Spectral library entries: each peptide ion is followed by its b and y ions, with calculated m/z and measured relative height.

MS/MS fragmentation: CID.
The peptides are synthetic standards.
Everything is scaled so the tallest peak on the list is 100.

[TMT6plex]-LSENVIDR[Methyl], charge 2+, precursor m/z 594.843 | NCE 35
189.135	26	y1
304.162	2	y2
315.682	7	y5²⁺
343.254	12	b1
417.246	2	y3
430.286	5	b2
516.314	3	y4
559.329	13	b3
630.357	14	y5
673.372	13	b4
759.400	3	y6
772.440	26	b5
846.432	26	y7
885.524	17	b6
1000.551	100	b7

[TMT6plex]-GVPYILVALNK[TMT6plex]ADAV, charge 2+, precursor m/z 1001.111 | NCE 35
287.192	3	b1
386.260	17	b2
646.376	9	b4
732.445	4	y5
759.460	11	b5
814.021	10	b11²⁺
846.488	9	y6
849.540	13	b12²⁺
858.019	2	y14²⁺
872.544	15	b6
907.053	100	b13²⁺
942.572	23	b14²⁺
959.572	10	y7
971.613	14	b7
1030.609	16	y8
1042.650	8	b8
1129.678	11	y9
1155.734	4	b9
1242.762	15	y10
1269.777	2	b10
1355.846	4	y11
1615.962	30	y13

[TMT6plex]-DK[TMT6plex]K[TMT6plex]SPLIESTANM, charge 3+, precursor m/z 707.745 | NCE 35
264.101	5	y2
345.197	11	b1
573.876	11	b4²⁺
652.261	26	y6
678.945	16	b6²⁺
735.487	37	b7²⁺
800.008	47	b8²⁺
843.524	26	b9²⁺
889.018	11	y12²⁺
894.048	37	b10²⁺
929.566	100	b11²⁺
986.588	90	b12²⁺

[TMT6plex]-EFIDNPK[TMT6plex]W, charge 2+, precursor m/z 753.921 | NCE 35
359.213	18	b1
506.281	17	b2
562.355	6	y2
619.365	13	b3
651.877	46	b7²⁺
659.408	35	y3
734.392	100	b4
773.451	80	y4
848.435	25	b5
888.478	17	y5
945.488	2	b6
1001.562	9	y6
1148.630	16	y7

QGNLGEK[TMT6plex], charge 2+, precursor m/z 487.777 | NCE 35
186.087	3	b2
300.130	10	b3
338.216	5	y4²⁺
376.276	69	y1
395.237	12	y5²⁺
413.214	20	b4
423.748	10	y6²⁺
470.236	71	b5
505.318	37	y2
562.340	100	y3
599.278	8	b6
675.424	18	y4
789.467	4	y5
846.488	1	y6

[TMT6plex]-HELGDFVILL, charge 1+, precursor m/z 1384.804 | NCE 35
496.272	7	b2
609.356	7	b3
666.377	4	b4
781.404	54	b5
928.473	33	b6
1027.541	75	b7
1140.625	100	b8
1253.709	96	b9

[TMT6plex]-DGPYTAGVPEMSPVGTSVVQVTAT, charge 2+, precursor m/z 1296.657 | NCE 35
662.335	1	b4
763.382	2	b5
834.419	6	b6
891.441	4	b7
962.515	6	y10
990.509	100	b8
1061.584	2	y11
1158.636	7	y12
1216.605	3	b10
1245.668	9	y13
1347.645	14	b11
1376.709	1	y14
1434.677	10	b12
1531.730	5	b13
1602.804	57	y16
1630.798	7	b14
1701.873	1	y17
1758.894	3	y18
1788.868	2	b16
1974.968	3	b18